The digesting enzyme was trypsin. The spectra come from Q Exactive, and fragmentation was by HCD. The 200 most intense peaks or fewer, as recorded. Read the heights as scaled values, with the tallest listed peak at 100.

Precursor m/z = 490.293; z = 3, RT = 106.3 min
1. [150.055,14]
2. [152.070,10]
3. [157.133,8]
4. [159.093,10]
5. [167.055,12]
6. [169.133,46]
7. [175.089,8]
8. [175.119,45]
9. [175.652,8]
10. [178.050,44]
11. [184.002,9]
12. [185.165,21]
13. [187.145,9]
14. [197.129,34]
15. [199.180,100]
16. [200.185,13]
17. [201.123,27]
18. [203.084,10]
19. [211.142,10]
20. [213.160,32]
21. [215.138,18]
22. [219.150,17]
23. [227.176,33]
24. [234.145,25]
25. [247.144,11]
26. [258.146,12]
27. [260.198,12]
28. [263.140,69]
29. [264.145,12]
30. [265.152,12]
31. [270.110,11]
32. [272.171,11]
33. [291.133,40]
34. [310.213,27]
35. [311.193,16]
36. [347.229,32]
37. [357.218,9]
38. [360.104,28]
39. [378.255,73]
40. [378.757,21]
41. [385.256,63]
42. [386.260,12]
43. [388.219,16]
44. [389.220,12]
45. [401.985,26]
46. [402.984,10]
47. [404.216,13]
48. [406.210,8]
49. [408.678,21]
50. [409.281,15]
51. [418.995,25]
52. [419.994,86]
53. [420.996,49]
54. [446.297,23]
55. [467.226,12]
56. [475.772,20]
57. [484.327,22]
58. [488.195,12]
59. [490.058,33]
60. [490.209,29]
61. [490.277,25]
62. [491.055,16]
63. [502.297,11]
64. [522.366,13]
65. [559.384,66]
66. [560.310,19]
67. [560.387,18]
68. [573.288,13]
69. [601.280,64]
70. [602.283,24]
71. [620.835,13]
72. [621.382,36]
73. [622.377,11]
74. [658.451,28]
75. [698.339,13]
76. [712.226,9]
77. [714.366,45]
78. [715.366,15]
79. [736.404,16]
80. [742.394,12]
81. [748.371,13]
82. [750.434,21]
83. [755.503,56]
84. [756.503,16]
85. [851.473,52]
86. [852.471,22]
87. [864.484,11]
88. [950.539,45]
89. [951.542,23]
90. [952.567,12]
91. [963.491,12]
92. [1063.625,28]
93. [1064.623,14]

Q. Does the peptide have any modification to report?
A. No, none.

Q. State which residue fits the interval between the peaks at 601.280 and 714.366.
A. It works out to 113.086, which fits leucine or isoleucine (L/I) (residue mass 113.084).

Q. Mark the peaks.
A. y(2) at 234.145, y(3) at 347.229, y(4) at 446.297, y(5) at 559.384, y(6) at 658.451, y(7) at 755.503, y(7)²⁺ at 378.255, b(5) at 601.280, b(6) at 714.366, b(7)²⁺ at 406.210, y(4)-NH3²⁺ at 215.138, a(5) at 573.288, IPV internal at 310.213, DED internal at 360.104, PVLV internal at 409.281, KDED internal at 488.195, PVLVL internal at 522.366, y(7)²⁺ iso1 at 378.757, y(5) iso1 at 560.387, b(5) iso1 at 602.283, b(6) iso1 at 715.366, y(7) iso1 at 756.503

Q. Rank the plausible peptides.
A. IKDEDIPVLVLSK
Confidence: 0.99
Next best: -

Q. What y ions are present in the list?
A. y2, y3, y4, y5, y6 and y7.

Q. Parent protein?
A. ATP-dependent Clp protease (clpC, O67325), residues 38 to 50.

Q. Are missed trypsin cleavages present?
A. The chain stayed uncut after K2, which makes 1.

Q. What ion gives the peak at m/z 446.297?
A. Peak at m/z 446.297, assigned y(4): the last 4 residues (VLSK), charge 1+.